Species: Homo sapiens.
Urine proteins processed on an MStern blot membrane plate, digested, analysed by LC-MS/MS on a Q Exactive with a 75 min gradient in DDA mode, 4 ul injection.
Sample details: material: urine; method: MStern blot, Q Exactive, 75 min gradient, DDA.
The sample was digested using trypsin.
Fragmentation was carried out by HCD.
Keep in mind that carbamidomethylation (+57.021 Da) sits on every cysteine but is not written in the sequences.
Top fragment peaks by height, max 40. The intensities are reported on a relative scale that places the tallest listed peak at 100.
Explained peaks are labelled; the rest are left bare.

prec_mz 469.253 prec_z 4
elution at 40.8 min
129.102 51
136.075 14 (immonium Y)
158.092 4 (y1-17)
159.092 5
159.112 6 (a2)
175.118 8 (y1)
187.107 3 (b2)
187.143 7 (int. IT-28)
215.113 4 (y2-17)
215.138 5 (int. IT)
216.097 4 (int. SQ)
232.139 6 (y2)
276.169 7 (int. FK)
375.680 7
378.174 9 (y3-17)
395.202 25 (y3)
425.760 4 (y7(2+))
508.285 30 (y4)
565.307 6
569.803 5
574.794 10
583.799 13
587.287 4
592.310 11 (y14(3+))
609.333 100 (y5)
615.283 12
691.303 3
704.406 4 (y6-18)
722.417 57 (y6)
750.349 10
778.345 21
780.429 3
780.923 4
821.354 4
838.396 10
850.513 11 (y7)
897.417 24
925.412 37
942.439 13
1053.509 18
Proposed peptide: VSQNREYFKITLYGR
Confidence: 99%
PTMs: none
Theoretical neutral mass: 1872.9846 Da
Intensity explained: 55%
Protein's organism: Homo sapiens
Neutral mass: 1872.983 Da